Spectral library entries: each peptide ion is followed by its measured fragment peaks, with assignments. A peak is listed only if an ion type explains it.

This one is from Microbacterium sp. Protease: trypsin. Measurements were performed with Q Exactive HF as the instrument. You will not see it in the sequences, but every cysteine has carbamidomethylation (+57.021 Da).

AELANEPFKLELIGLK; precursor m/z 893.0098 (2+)
	picco 129.103 int. 61 y1-H2O
	picco 130.086 int. 50 y1-NH3
	picco 147.113 int. 82 y1
	picco 173.092 int. 35 a2
	picco 201.087 int. 100 b2
	picco 260.196 int. 15 y2
	picco 296.160 int. 10 b3-H2O
	picco 314.170 int. 83 b3
	picco 315.129 int. 12 internal-ANE
	picco 317.218 int. 73 y3
	picco 385.204 int. 17 b4
	picco 628.299 int. 11 b6
	picco 672.422 int. 13 y6
	picco 1157.732 int. 63 y10
Est. probability: 99%

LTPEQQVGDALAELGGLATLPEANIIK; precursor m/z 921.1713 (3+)
	picco 199.108 int. 5 internal-TP
	picco 201.087 int. 17 internal-AE
	picco 215.139 int. 11 b2
	picco 227.103 int. 13 internal-PE
	picco 228.134 int. 17 internal-QV
	picco 260.197 int. 7 y2
	picco 298.139 int. 9 internal-PEA
	picco 299.172 int. 5 internal-ANI
	picco 314.170 int. 6 internal-LAE
	picco 355.161 int. 13 internal-PEQ
	picco 357.177 int. 5 internal-GDAL
	picco 412.185 int. 16 internal-PEAN
	picco 428.213 int. 8 internal-EANI
	picco 483.219 int. 11 internal-PEQQ
	picco 487.326 int. 8 y4
	picco 525.267 int. 21 internal-PEANI
	picco 541.297 int. 4 a5
	picco 558.363 int. 11 y5
	picco 569.297 int. 4 b5
	picco 582.289 int. 17 internal-PEQQV
	picco 638.349 int. 9 internal-PEANII
	picco 697.350 int. 7 b6
	picco 767.429 int. 4 y7-NH3
	picco 778.413 int. 5 b7-H2O
	picco 779.403 int. 4 b7-NH3
	picco 784.459 int. 100 y7
	picco 796.424 int. 15 b7
	picco 897.545 int. 21 y8
	picco 968.471 int. 6 b9
	picco 998.590 int. 42 y9
	picco 1021.496 int. 5 b10-H2O
	picco 1039.507 int. 19 b10
	picco 1051.604 int. 6 y10-H2O
	picco 1069.627 int. 36 y10
	picco 1134.585 int. 4 b11-H2O
	picco 1152.590 int. 11 b11
	picco 1182.705 int. 4 y11
	picco 1223.630 int. 7 b12
	picco 1239.738 int. 8 y12
	picco 1278.738 int. 4 y13-H2O
	picco 1279.740 int. 4 y13-NH3
	picco 1296.751 int. 15 y13
	picco 1352.667 int. 12 b13
	picco 1353.677 int. 12 b13 iso1
	picco 1579.791 int. 3 b16
Est. probability: 99%

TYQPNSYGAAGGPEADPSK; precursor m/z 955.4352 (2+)
	picco 136.076 int. 20 immonium Y
	picco 147.114 int. 18 y1
	picco 212.104 int. 32 internal-PN
	picco 234.144 int. 6 y2
	picco 237.124 int. 100 a2
	picco 265.119 int. 42 b2
	picco 292.130 int. 8 internal-YQ
	picco 299.135 int. 30 internal-PNS
	picco 331.197 int. 82 y3
	picco 393.178 int. 10 b3
	picco 446.228 int. 7 y4
	picco 517.256 int. 6 y5
	picco 743.366 int. 8 y7
	picco 857.404 int. 26 y9
	picco 928.437 int. 23 y10
	picco 1056.502 int. 42 y12
	picco 1306.583 int. 17 y14
	picco 1307.596 int. 19 y14 iso1
	picco 1517.685 int. 24 y16
Est. probability: 99%

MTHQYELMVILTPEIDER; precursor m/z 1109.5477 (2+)
	picco 175.119 int. 36 y1
	picco 266.125 int. 31 internal-HQ
	picco 304.162 int. 100 y2
	picco 370.157 int. 27 b3
	picco 498.214 int. 76 b4
	picco 661.277 int. 73 b5
	picco 758.374 int. 98 y6
	picco 790.323 int. 34 b6
	picco 859.420 int. 88 y7
	picco 903.409 int. 35 b7
	picco 972.499 int. 83 y8
	picco 1085.583 int. 84 y9
	picco 1133.524 int. 28 b9
	picco 1184.653 int. 100 y10
	picco 1315.684 int. 46 y11
	picco 1428.780 int. 33 y12
	picco 1720.887 int. 91 y14
Est. probability: 99%

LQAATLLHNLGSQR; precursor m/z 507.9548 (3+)
	picco 110.072 int. 100 immonium H
	picco 143.082 int. 14 internal-AA
	picco 175.119 int. 77 y1
	picco 225.123 int. 21 b2-NH3
	picco 226.118 int. 23 internal-AAT-H2O
	picco 242.150 int. 66 b2
	picco 244.130 int. 19 internal-AAT
	picco 447.229 int. 37 y4
	picco 560.317 int. 21 y5
	picco 674.359 int. 57 y6
	picco 811.418 int. 99 y7
	picco 924.501 int. 24 y8
Est. probability: 99%